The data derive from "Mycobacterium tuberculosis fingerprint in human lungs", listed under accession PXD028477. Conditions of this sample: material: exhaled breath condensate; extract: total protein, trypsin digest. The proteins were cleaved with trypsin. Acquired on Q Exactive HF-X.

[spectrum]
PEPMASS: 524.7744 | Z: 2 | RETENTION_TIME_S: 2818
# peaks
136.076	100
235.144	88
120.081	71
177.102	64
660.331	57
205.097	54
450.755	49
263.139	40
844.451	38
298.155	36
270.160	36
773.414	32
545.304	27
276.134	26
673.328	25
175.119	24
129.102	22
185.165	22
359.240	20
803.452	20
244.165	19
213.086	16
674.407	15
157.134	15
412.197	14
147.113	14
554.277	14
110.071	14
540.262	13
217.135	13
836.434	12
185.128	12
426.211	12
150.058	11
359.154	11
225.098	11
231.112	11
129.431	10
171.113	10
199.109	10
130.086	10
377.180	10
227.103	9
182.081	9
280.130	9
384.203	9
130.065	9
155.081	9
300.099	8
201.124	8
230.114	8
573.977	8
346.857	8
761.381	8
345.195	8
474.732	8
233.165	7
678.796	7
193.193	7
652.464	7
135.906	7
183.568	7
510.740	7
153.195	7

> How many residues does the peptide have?
Number of residues: 10.

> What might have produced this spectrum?
1. GFALDADALR (near certain)

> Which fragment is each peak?
F immonium = 120.081, a2 = 177.102, y6 = 660.331, b2 = 205.097, y8 = 844.451, y7 = 773.414, y5 = 545.304, b3 = 276.134, y1 = 175.119, y3 = 359.240

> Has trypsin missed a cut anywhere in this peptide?
No.

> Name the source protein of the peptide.
Probable N-succinyldiaminopimelate aminotransferase DapC (dapC, P9WPZ5, Mycobacterium tuberculosis), residues 144 to 153.

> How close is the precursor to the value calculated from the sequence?
Calculated m/z 524.7747 implies an error of -0.6 ppm.

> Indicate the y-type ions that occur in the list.
y1, y3, y5, y6, y7 and y8.